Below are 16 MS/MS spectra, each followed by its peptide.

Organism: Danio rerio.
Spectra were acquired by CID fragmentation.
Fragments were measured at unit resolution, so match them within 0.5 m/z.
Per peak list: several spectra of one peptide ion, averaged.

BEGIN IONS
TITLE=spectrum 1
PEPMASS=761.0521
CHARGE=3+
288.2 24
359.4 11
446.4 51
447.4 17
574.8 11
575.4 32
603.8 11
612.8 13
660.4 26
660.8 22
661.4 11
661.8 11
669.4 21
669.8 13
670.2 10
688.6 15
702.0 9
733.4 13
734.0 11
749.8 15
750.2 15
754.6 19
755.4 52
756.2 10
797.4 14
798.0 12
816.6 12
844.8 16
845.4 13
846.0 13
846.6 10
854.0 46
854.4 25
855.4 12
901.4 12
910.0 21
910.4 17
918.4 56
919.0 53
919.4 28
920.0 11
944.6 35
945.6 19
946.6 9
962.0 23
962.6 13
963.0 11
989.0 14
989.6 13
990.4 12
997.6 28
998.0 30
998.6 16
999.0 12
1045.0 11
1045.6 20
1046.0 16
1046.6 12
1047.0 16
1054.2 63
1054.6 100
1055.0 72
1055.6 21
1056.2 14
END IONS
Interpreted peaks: y2 288.2, y3 359.4, y4 446.4, y5 575.4, y6 688.6, y7 816.6, y8 944.6, b11^2 612.8, b12^2 669.4, b13^2 733.4, b14^2 797.4, b15^2 854.0, b16^2 918.4, b17^2 962.0, b18^2 997.6, b19^2 1054.2, p-18^3 755.4, y4 M+1 447.4, y8 M+1 945.6
Top candidate: HSNEIGELQDTIQQLESALR (strong)
Calculated monoisotopic mass: 2280.1346 Da
Order not shown by the fragments: H1-T11

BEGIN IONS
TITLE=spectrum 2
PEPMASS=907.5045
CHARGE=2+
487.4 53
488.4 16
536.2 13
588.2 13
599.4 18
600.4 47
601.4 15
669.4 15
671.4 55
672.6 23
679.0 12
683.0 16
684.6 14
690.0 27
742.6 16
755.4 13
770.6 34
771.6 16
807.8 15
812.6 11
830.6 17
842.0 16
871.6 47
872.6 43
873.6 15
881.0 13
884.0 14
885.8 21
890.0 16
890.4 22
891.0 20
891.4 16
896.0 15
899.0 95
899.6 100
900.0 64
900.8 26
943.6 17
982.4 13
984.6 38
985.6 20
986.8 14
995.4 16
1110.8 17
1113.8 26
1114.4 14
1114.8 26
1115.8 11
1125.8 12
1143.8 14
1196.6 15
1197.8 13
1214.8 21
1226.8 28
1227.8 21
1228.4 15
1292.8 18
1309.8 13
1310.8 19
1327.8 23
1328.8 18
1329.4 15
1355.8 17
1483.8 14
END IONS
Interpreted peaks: y4 487.4, y5 600.4, y6 671.4, y7 770.6, y8 871.6, y9 984.6, y10 1113.8, y11 1226.8, y12 1355.8, y13^2 742.6, b5 588.2, b7 830.6, b8 943.6, b10 1143.8, b11 1214.8, b12 1327.8, b11-18 1196.6, b12-18 1309.8, b12-17 1310.8, y4 M+1 488.4, y5 M+1 601.4, y6 M+1 672.6, y7 M+1 771.6, y9 M+1 985.6, y11 M+1 1227.8, b12 M+1 1328.8
Top candidate: NSEKELELTVALPSKR (very strong)
Calculated monoisotopic mass: 1812.9945 Da
Order not shown by the fragments: N1-E3, P13-R16

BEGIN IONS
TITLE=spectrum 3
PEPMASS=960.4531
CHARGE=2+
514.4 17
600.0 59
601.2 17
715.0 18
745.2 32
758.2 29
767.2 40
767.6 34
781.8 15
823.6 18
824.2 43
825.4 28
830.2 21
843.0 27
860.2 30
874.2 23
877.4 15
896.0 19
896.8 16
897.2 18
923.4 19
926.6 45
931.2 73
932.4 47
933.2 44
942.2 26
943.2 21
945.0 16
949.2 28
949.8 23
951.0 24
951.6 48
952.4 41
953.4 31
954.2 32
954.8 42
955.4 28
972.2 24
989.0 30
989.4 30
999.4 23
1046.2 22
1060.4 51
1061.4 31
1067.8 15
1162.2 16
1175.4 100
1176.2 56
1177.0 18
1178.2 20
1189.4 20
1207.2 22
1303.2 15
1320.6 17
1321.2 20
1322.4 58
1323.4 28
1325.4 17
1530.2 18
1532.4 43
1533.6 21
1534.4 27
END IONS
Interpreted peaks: y6 600.0, y8 874.2, y9 931.2, y10 1060.4, y11 1175.4, y12 1322.4, y14 1532.4, y14^2 767.2, y15^2 824.2, b6 745.2, b7 860.2, b8 989.4, b9 1046.2, b8-17 972.2, b10-17 1189.4, b11-17 1303.2, p-18^2 951.6, y10 M+1 1061.4, y12 M+1 1323.4, y14 M+1 1533.6
Top candidate: LC(+57.02)NPLFDEGC(+57.02)NPLTAAK (very strong)
Calculated monoisotopic mass: 1918.8917 Da
Order not shown by the fragments: L1-C2, P4-L5, C10-N11, P12-K17

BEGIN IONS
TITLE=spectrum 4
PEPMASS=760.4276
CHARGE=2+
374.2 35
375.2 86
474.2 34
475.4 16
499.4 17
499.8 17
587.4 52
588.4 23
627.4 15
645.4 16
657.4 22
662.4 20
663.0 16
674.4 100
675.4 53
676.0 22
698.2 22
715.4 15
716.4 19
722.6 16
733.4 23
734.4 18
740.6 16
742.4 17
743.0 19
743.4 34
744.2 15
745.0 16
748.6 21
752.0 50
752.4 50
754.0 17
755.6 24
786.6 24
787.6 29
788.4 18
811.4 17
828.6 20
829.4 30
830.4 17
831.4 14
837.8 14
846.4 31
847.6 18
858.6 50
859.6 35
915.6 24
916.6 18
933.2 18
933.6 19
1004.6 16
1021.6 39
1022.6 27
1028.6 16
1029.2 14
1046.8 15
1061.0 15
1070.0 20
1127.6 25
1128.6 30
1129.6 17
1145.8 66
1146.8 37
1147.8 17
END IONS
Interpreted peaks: y3 375.2, y4 474.2, y5 587.4, y6 674.4, y7 787.6, y8 858.6, y9 1021.6, b5 499.4, b6 662.4, b7 733.4, b8 846.4, b9 933.6, b11 1145.8, y6-17 657.4, y9-17 1004.6, b6-17 645.4, b7-18 715.4, b7-17 716.4, b9-18 915.6, b10-18 1028.6, b11-18 1127.6, p-17^2 752.4, y5 M+1 588.4, y6 M+1 675.4, y7 M+1 788.4, b8 M+1 847.6, y8 M+1 859.6, y9 M+1 1022.6, b11 M+1 1146.8
Top candidate: GLTNLYALSLVNNK (very strong)
Calculated monoisotopic mass: 1518.8406 Da
Order not shown by the fragments: G1-L5, N12-K14

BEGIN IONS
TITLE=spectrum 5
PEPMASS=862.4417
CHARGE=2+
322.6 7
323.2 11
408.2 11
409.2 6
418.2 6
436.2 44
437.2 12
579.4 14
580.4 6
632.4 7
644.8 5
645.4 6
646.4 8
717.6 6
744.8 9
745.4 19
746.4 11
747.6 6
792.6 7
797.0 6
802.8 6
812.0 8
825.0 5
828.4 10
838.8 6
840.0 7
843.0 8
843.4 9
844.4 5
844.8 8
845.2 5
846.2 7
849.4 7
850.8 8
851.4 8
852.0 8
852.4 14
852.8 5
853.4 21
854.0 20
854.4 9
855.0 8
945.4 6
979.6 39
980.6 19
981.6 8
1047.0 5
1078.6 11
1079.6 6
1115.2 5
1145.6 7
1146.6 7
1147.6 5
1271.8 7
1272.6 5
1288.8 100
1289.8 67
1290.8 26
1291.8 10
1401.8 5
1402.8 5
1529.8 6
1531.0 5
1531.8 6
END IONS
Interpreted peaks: y4 579.4, y8 979.6, y9 1078.6, y11 1288.8, y12 1401.8, y14 1529.8, b4 323.2, b5 436.2, b7 646.4, b8 745.4, b12 1145.6, y11-17 1271.8, b5-18 418.2, b14-18 1402.8, b15-18 1531.8, a5 408.2, a8 717.6, p-18^2 853.4, b5 M+1 437.2, y4 M+1 580.4, b8 M+1 746.4, y8 M+1 980.6, y9 M+1 1079.6, y11 M+1 1289.8, y14 M+1 1531.0
Top candidate: HGGAIPIVPTSDFQER (strong)
Calculated monoisotopic mass: 1722.8689 Da
Order not shown by the fragments: H1-G2, G3-A4, P6-I7, P9-D12, F13-R16

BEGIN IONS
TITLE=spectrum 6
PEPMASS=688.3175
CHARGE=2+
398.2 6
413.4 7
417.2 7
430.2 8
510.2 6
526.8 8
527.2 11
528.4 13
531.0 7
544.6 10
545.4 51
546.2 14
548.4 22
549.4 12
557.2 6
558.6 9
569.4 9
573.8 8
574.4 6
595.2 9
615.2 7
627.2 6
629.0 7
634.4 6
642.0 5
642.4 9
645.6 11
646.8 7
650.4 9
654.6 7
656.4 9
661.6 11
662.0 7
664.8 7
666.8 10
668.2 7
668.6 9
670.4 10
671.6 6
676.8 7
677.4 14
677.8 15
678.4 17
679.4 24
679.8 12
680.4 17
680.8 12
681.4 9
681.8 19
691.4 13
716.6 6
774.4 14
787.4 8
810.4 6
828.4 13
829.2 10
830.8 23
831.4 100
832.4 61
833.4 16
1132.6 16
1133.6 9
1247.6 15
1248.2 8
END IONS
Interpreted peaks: y4 548.4, y5 677.4, y6 774.4, y7 831.4, y9 1132.6, y10 1247.6, b3 430.2, b4 545.4, b7 828.4, b4-18 527.2, b7-18 810.4, a5 574.4, p-18^2 679.4, y7 M+1 832.4, y9 M+1 1133.6
Top candidate: KDWDGPEERPF (very strong)
Calculated monoisotopic mass: 1374.6204 Da
Order not shown by the fragments: E8-F11

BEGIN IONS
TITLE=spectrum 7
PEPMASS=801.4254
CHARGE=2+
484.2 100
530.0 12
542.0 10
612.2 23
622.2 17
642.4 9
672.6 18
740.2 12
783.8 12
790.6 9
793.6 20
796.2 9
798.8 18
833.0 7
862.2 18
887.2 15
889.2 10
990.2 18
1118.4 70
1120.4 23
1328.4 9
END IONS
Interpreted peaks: y4 484.2, y5 612.2, y6 740.2, y7 887.2, y11^2 622.2, b5 530.0, b8 862.2, b9 990.2, b10 1118.4, b12 1328.4
Top candidate: E(-18.01)FTGLGQFQQPIVR (very strong)
Calculated monoisotopic mass: 1600.8362 Da
Order not shown by the fragments: E1-T3, G4-L5, G6-Q7, P11-I12, V13-R14

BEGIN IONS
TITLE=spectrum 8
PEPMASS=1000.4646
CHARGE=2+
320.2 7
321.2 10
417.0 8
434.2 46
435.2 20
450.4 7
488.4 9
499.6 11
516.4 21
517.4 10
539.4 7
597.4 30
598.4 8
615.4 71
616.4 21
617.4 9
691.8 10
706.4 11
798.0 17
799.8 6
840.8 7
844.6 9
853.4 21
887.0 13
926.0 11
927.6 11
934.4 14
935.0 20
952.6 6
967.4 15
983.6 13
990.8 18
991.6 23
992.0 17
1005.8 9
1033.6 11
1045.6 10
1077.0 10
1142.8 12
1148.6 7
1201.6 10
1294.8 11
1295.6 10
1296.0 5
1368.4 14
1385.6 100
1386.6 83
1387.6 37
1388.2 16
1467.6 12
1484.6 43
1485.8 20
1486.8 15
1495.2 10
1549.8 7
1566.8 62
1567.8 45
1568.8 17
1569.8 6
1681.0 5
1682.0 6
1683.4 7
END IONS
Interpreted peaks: y4 434.2, y8 706.4, y9 853.4, y10 967.4, y12 1201.6, y14 1385.6, y15 1484.6, y17 1681.0, b3 320.2, b5 516.4, b6 615.4, b10 1033.6, b12 1294.8, b16 1566.8, b6-18 597.4, b16-17 1549.8, a5 488.4, p-18^2 991.6, b6-18 M+1 598.4, b6 M+1 616.4, y14 M+1 1386.6, b16 M+1 1567.8, y17 M+1 1682.0
Top candidate: FTAPVVPSSFNFGGSAPGM(+15.99)N (strong)
Calculated monoisotopic mass: 1998.9146 Da
Order not shown by the fragments: F1-A3, P4-V5, P7-S8, S9-F10, G13-A16, P17-N20

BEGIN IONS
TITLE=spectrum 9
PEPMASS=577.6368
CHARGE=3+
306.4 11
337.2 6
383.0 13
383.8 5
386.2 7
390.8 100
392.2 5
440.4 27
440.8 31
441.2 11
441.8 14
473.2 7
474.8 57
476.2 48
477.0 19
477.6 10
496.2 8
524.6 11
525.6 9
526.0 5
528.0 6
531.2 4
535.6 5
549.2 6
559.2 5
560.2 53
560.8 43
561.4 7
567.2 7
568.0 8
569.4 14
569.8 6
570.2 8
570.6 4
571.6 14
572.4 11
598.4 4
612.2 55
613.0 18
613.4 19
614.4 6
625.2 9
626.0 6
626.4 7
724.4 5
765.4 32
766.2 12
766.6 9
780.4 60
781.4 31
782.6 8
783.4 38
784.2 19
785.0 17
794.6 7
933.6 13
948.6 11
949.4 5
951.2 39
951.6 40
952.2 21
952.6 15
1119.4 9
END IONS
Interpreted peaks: y6 612.2, y8 780.4, y8^2 390.8, y10 948.6, y10^2 474.8, b5 496.2, b6 625.2, b8 783.4, b9^2 440.8, b10 951.6, b10^2 476.2, b11^2 524.6, b12 1119.4, b12^2 560.2, b8-18 765.4, p-18^3 571.6, y8 M+1 781.4, y10 M+1 949.4
Top candidate: PAVVEESAPAPAPAPAEK (strong)
Calculated monoisotopic mass: 1729.8887 Da
Order not shown by the fragments: P1-E5, S7-A8, P13-K18

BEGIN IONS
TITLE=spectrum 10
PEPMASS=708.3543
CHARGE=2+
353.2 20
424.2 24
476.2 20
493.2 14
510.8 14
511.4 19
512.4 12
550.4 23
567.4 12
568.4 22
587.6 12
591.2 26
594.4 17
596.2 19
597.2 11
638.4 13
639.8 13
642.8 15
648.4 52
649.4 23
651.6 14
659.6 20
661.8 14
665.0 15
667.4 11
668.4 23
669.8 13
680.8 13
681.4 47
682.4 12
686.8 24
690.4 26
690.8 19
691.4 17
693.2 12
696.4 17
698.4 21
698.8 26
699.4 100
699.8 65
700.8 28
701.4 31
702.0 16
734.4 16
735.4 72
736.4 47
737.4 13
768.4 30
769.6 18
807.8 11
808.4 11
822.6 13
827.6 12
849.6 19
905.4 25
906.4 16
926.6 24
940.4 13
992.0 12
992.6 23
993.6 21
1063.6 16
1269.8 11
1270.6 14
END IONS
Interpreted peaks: y4 476.2, y5 591.2, y6 648.4, y7 735.4, y9 905.4, y10 992.6, y11 1063.6, b3 353.2, b4 424.2, b5 511.4, b6 568.4, b7 681.4, b8 768.4, b10 940.4, b5-18 493.2, b9-17 808.4, p-18^2 699.4, y6 M+1 649.4, b7 M+1 682.4, b8 M+1 769.6, y9 M+1 906.4
Top candidate: E(-18.01)LQASGLSGDSLEK (very strong)
Calculated monoisotopic mass: 1414.6940 Da
Order not shown by the fragments: E1-Q3, S11-K14

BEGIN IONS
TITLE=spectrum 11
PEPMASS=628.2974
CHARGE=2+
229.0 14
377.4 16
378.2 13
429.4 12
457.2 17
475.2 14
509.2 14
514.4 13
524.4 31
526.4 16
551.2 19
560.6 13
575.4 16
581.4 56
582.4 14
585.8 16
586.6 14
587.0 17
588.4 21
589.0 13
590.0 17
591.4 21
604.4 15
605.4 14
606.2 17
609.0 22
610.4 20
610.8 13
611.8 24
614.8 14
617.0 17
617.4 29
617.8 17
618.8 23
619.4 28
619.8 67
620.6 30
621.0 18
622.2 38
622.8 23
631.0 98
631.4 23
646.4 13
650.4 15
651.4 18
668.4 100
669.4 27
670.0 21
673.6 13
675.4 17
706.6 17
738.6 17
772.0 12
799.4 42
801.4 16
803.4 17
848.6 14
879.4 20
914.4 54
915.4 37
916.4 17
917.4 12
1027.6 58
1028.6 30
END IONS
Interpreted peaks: y3 377.4, y4 524.4, y5 581.4, y6 668.4, y7 799.4, y8 914.4, y9 1027.6, y9^2 514.4, b4 457.2, b5 588.4, b6 675.4, b8 879.4, y6-18 650.4, y6-17 651.4, a4 429.4, p-18^2 619.4, y5 M+1 582.4, y6 M+1 669.4, y8 M+1 915.4, y9 M+1 1028.6
Top candidate: IDIDMSGFTEK (very strong)
Calculated monoisotopic mass: 1254.5802 Da
Species: Danio rerio
Order not shown by the fragments: I1-D2, T9-K11

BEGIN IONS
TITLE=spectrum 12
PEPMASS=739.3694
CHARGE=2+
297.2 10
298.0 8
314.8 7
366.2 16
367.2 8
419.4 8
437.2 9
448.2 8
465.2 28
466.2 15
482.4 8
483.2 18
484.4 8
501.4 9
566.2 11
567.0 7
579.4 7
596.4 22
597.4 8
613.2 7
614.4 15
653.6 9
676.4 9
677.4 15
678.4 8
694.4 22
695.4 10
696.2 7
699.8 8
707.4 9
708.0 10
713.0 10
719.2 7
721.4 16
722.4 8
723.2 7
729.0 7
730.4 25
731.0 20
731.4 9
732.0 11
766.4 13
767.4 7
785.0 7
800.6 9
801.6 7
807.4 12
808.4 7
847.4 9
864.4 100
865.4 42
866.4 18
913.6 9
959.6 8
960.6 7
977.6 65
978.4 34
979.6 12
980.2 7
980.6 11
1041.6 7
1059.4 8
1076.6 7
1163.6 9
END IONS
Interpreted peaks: y4 419.4, y5 566.2, y6 694.4, y7 807.4, y8 864.4, y9 977.6, y10 1076.6, y11 1163.6, b5 501.4, b6 614.4, b10 1059.4, y6-18 676.4, y6-17 677.4, y8-17 847.4, y9-18 959.6, b3-18 297.2, b5-18 483.2, b6-18 596.4, b8-18 766.4, b10-18 1041.6, p-18^2 730.4, y6-17 M+1 678.4, y6 M+1 695.4, y7 M+1 808.4, y8 M+1 865.4, y9 M+1 978.4
Top candidate: EGQSVIGLQM(+15.99)GTNK (very strong)
Calculated monoisotopic mass: 1476.7242 Da
Order not shown by the fragments: E1-Q3, G11-K14

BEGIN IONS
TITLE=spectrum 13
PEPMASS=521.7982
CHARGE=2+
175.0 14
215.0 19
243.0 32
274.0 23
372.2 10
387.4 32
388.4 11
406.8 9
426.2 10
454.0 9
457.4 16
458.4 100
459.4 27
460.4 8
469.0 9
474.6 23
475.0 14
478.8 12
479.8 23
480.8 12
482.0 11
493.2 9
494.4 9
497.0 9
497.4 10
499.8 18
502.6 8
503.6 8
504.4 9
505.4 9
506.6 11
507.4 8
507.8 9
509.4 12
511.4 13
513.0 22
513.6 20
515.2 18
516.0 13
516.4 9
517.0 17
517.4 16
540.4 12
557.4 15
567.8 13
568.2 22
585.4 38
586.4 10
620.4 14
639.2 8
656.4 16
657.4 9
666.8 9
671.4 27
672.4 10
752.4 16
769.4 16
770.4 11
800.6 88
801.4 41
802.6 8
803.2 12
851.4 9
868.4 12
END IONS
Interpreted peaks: y1 175.0, y3 387.4, y4 458.4, y5 557.4, y6 671.4, y7 800.6, b2 243.0, b3 372.2, b5 585.4, b6 656.4, b7 769.4, b8 868.4, b7-17 752.4, b8-17 851.4, p-18^2 513.0, y3 M+1 388.4, y4 M+1 459.4, b5 M+1 586.4, y6 M+1 672.4, y7 M+1 801.4
Top candidate: LEENVAIVR (very strong)
Calculated monoisotopic mass: 1041.5819 Da
Order not shown by the fragments: L1-E2

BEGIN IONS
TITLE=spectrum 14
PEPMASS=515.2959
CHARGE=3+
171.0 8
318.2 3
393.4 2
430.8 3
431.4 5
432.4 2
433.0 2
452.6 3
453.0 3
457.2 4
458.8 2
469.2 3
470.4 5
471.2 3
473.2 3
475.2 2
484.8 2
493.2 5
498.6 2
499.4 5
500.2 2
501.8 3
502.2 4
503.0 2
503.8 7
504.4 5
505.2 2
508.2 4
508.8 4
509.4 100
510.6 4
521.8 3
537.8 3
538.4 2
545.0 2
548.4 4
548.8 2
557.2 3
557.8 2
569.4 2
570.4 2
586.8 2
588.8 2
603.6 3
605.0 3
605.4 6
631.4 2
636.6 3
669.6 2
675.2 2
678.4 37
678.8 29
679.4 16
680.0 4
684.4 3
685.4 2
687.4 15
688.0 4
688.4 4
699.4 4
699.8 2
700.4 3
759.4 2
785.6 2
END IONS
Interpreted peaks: y5 569.4, y6 684.4, y12^2 687.4, b2 171.0, b3 318.2, b5 502.2, b6 631.4, b7 759.4, y12-18^2 678.4, p-18^3 509.4
Top candidate: AVFLAEQTDVPILK (very strong)
Calculated monoisotopic mass: 1542.8657 Da
Order not shown by the fragments: A1-V2, L4-A5, V10-K14

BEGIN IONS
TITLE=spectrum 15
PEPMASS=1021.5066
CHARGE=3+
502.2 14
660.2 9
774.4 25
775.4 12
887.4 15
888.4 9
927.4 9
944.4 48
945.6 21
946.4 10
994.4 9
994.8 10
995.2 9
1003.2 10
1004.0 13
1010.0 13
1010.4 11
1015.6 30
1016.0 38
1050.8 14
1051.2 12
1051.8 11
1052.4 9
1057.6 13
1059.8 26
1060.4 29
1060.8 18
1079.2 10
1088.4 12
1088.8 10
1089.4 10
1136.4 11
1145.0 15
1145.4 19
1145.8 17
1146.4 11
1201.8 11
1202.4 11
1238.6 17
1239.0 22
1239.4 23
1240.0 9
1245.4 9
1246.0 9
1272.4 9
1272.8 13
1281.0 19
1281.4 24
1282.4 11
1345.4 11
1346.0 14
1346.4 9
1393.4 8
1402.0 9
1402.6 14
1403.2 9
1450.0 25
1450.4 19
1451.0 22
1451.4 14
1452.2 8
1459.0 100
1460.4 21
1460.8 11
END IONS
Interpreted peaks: y4 502.2, y6 660.2, y7 774.4, y8 887.4, y9 944.4, y10 1057.6, y23^2 1238.6, b19^2 1059.8, b20^2 1088.4, b21^2 1145.0, b23^2 1245.4, b24^2 1281.4, b26^2 1402.0, b27^2 1459.0, y9-17 927.4, p-18^3 1015.6, y7 M+1 775.4, y8 M+1 888.4, y9 M+1 945.6
Top candidate: EEQAEPDGTEEADKISYLLGLNSAELLK (strong)
Calculated monoisotopic mass: 3061.4979 Da
Order not shown by the fragments: E1-E5, P6-L18, E25-L26

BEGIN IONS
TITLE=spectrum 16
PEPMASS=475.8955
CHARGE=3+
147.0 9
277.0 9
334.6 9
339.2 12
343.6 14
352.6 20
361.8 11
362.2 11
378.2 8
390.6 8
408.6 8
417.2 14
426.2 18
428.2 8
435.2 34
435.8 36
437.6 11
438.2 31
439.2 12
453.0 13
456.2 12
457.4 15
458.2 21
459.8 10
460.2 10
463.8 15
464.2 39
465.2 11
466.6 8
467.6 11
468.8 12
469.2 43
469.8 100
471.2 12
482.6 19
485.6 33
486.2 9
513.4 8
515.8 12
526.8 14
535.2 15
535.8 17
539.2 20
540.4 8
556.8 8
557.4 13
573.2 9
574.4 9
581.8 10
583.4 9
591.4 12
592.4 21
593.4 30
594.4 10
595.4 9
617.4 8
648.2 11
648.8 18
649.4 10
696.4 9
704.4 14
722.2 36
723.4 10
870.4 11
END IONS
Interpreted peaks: y1 147.0, y3 464.2, y4 593.4, y5 722.2, y5^2 361.8, y6^2 435.2, y7^2 485.6, y8^2 535.2, y10^2 648.8, b4 456.2, b5 557.4, b6 704.4, b7^2 417.2, b3-18 339.2, b4-18 438.2, b6^2 or y5-18^2 352.6, p-18^3 469.8, b4-18 M+1 439.2, y3 M+1 465.2, y4 M+1 594.4
Top candidate: ENLVTFEEWMK (very strong)
Calculated monoisotopic mass: 1424.6646 Da
Order not shown by the fragments: N2-L3, W9-M10